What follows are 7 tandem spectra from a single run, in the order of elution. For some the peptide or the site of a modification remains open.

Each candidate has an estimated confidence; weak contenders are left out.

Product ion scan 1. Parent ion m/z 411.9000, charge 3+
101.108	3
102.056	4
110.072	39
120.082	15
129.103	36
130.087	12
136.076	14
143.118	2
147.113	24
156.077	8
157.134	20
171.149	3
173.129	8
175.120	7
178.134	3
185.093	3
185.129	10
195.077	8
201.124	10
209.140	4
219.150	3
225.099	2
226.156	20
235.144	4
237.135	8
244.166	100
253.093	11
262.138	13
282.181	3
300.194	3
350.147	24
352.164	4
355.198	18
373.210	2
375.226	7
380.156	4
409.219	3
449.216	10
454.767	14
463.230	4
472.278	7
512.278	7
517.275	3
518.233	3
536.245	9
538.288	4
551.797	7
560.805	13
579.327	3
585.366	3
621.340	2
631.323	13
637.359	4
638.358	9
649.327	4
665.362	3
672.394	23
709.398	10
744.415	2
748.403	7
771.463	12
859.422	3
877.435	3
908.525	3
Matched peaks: 147.113 is y1 +K, 244.166 is y2 +P, 373.210 is y3 +E, 472.278 is y4 +V, 585.366 is y5 +I, 672.394 is y6 +S, 771.463 is y7 +V, 908.525 is y8 +H, 454.767 is y8++, 512.278 is y9++ +D, 560.805 is y10++ +P, 463.230 is b4, 649.327 is b6 +VS, 129.103 is y1-H2O, 130.087 is y1-NH3, 226.156 is y2-H2O, 355.198 is y3-H2O, 551.797 is y10-H2O++, 631.323 is b6-H2O, 621.340 is a6, 173.129 is internal-SI-CO, 201.124 is internal-SI, 209.140 is internal-HV-CO, 225.099 is internal-DH-CO, 237.135 is internal-HV, 253.093 is internal-DH, 282.181 is internal-VSI-H2O, 300.194 is internal-VSI, 350.147 is internal-PDH, 352.164 is internal-DHV, 449.216 is internal-PDHV, 536.245 is internal-PDHVS, 101.108 is immonium K, 102.056 is immonium E, 110.072 is immonium H
Proposed sequence: LPDHVSIVEPK
ID confidence: 0.99
Modified residues: none | Monoisotopic mass: 1232.6765 Da | Intensity explained: 72% | Bonds covered: 10 of 10 | Cleavage: one end was not made by the enzyme

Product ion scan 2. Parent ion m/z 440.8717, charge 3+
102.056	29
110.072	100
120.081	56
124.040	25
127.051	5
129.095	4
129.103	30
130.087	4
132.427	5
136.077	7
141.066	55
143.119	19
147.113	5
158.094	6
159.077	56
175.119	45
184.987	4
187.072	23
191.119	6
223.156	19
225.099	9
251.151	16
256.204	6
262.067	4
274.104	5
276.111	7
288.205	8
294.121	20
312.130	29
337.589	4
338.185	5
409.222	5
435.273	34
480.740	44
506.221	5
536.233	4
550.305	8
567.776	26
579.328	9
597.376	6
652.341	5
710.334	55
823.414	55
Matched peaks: 175.119 is y1 +R, 288.205 is y2 +I, 435.273 is y3 +F, 550.305 is y4 +D, 710.334 is y5 +C(cam), 823.414 is y6 +I, 480.740 is y7++ +H, 567.776 is y9++ +SS, 187.072 is b2 +GE, 274.104 is b3 +S, 158.094 is y1-NH3, 159.077 is a2, 223.156 is internal-HI-CO, 225.099 is internal-SH, 251.151 is internal-HI, 294.121 is internal-SSH-H2O, 312.130 is internal-SSH, 338.185 is internal-SHI, 102.056 is immonium E, 110.072 is immonium H, 120.081 is immonium F
Proposed sequence: GESSHIC(cam)DFIR
ID confidence: 0.99
Modified residues: carbamidomethylation on C7 | Monoisotopic mass: 1319.5928 Da | Intensity explained: 74% | Bonds covered: 9 of 10 | Cleavage: one end was not made by the enzyme

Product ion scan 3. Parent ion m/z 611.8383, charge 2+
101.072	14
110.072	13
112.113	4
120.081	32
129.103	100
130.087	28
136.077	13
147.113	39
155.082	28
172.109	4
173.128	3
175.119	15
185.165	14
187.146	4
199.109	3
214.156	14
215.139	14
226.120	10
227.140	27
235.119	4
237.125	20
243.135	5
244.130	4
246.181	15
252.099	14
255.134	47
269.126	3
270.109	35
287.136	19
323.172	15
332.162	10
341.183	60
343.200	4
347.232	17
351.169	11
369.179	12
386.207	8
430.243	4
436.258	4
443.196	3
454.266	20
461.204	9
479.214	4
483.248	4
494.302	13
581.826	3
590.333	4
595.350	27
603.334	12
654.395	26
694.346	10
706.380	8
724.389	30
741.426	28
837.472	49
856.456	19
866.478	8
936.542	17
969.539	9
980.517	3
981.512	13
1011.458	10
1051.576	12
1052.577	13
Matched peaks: 147.113 is y1 +K, 246.181 is y2 +V, 347.232 is y3 +T, 494.302 is y4 +F, 595.350 is y5 +T, 724.389 is y6 +E, 837.472 is y7 +L, 936.542 is y8 +V, 1051.576 is y9 +D, 172.109 is b1 +(carb)-K, 287.136 is b2 +D, 386.207 is b3 +V, 129.103 is y1-H2O, 130.087 is y1-NH3, 706.380 is y6-H2O, 269.126 is b2-H2O, 270.109 is b2-NH3, 369.179 is b3-NH3, 603.334 is p-NH3++, 479.214 is internal-ETFT, 120.081 is immonium F, 1052.577 is y9 13C
Proposed sequence: (carb)-KDVLETFTVK
ID confidence: 0.90
Modified residues: carbamylation on the N-terminus | Monoisotopic mass: 1221.6605 Da | Intensity explained: 47% | Bonds covered: 9 of 9

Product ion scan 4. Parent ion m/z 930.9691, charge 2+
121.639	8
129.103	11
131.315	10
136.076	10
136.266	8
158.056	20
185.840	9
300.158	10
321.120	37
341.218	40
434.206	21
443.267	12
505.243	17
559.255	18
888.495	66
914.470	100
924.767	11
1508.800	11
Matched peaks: 341.218 is y3 +PPK, 158.056 is b1 +(carb)-N, 321.120 is b2 +Y, 434.206 is b3 +L, 505.243 is b4 +A, 129.103 is y1-H2O, 136.076 is immonium Y
Proposed sequence: (carb)-NYLAWYQQKPGQPPK
ID confidence: 0.40

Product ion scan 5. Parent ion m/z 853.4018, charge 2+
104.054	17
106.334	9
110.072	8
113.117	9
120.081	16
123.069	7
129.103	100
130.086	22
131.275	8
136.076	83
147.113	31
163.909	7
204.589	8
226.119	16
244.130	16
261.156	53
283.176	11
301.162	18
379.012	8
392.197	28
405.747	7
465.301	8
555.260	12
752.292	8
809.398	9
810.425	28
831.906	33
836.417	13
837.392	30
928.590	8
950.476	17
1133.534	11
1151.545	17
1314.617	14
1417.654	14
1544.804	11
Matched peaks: 147.113 is y1 +K, 261.156 is y2 +N, 392.197 is y3 +M, 555.260 is y4 +Y, 301.162 is b2 +(carb)-TR, 837.392 is b6, 950.476 is b7 +L, 1151.545 is b9 +NS, 1314.617 is b10 +Y, 129.103 is y1-H2O, 130.086 is y1-NH3, 244.130 is y2-NH3, 1133.534 is b9-H2O, 809.398 is a6, 104.054 is immonium M, 120.081 is immonium F, 136.076 is immonium Y
Proposed sequence: (carb)-TRPEFYLNSYMNK
ID confidence: 0.80

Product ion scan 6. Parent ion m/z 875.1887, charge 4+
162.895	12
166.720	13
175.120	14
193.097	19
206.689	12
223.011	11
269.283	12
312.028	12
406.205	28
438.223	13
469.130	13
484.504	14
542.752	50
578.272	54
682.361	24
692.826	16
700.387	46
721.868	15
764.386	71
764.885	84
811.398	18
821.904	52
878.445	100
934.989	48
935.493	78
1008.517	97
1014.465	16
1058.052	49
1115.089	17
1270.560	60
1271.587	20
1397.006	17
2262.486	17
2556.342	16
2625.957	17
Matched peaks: 175.120 is y1 +R, 700.387 is y6, 764.386 is y14++, 821.904 is y15++ +D, 878.445 is y16++ +I, 934.989 is y17++ +L, 1008.517 is y18++ +F, 1058.052 is y19++ +V, 682.361 is b6, 811.398 is b7 +E, 1270.560 is b12, 193.097 is a1, 764.885 is y14++ 13C, 935.493 is y17++ 13C
Proposed sequence: (cam)-YPPPAVESDAADIVFLIDSSEGVRPDGFAHIR
ID confidence: 0.35

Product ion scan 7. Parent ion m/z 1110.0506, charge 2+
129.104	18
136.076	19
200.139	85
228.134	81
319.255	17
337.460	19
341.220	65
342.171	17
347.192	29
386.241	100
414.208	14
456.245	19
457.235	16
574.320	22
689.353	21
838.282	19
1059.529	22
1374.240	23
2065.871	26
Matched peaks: 347.192 is y3 +AEK, 574.320 is y5 +NI, 689.353 is y6 +D, 1059.529 is y9 +EQL, 228.134 is b2 +NL, 341.220 is b3 +L, 456.245 is b4 +D, 200.139 is a2, 136.076 is immonium Y
Proposed sequence: NLLDLDYELAEQLDNIAEK
ID confidence: 0.90
Modified residues: none | Monoisotopic mass: 2218.1005 Da | Intensity explained: 57% | Bonds covered: 7 of 18 | Cleavage: one end was not made by the enzyme

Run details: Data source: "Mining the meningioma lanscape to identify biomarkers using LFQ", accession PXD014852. Derived from Homo sapiens. Sample details: material: brain tumor tissue; clinical group: meningioma. Proteolysis: trypsin. Mass spectrometer Q Exactive, fragmentation HCD.